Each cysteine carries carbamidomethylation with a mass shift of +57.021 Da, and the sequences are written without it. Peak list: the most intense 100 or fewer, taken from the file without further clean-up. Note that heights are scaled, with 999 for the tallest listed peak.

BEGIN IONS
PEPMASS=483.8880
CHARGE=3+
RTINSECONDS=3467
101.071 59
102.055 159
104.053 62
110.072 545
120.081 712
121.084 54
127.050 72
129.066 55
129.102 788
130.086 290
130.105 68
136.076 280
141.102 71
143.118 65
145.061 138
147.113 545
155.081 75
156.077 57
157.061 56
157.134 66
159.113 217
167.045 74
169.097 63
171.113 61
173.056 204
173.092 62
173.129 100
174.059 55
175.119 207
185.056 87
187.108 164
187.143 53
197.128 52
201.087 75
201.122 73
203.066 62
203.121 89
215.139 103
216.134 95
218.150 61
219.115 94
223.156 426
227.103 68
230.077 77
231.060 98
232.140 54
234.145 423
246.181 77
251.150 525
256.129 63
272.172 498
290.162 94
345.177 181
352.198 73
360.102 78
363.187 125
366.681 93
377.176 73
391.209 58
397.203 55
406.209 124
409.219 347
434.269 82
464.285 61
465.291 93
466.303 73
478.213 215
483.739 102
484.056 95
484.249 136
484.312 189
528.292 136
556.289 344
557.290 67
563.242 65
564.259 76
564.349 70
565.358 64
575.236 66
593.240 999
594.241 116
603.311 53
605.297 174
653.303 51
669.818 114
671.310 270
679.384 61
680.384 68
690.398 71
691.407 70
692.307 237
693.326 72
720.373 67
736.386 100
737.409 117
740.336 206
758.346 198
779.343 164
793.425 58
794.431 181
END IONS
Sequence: HITGFDSVDDESK
Confidence: secure, 99%
Mods: none
Chemical formula: C61H92N16O25
Calculated mass: 1448.6420 Da
Mass error: +0.2 ppm
Matched intensity: 62%
Bonds covered: 11 of 12
Protein: AMP deaminase 1 (Ampd1, Q3V1D3)
Location: 503-515
Order not shown by the fragments: H1-I2
Interpreted peaks: 102.055 (imm(E)); 110.072 (imm(H)); 120.081 (imm(F)); 121.084 (imm(F) isotope); 129.102 (y1-18); 130.086 (y1-17); 130.105 (y1-18 isotope); 147.113 (y1); 159.113 (int. SV-28); 169.097 (int. SV-18); 173.092 (y3-18^2); 185.056 (int. DS-18); 187.108 (int. SV); 187.143 (int. IT-28); 197.128 (int. IT-18); 203.066 (int. DS); 215.139 (int. IT); 216.134 (y2-18); 223.156 (a2); 231.060 (int. DD); 234.145 (y2); 251.150 (b2); 345.177 (y3-18); 352.198 (b3); 360.102 (int. DDE); 363.187 (y3); 391.209 (b4-18); 409.219 (b4); 478.213 (y4); 528.292 (a5); 556.289 (b5); 557.290 (b5 isotope); 575.236 (y5-18); 593.240 (y5); 594.241 (y5 isotope); 653.303 (b6-18); 671.310 (b6); 692.307 (y6); 740.336 (b7-18); 758.346 (b7); 779.343 (y7)

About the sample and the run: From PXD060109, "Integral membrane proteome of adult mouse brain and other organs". Derived from Mus musculus. Conditions of this sample: genotype: wild type; material: skeletal muscle; extract: integral membrane fraction (carbonate-extracted); time: adult. The enzyme used for digestion was trypsin.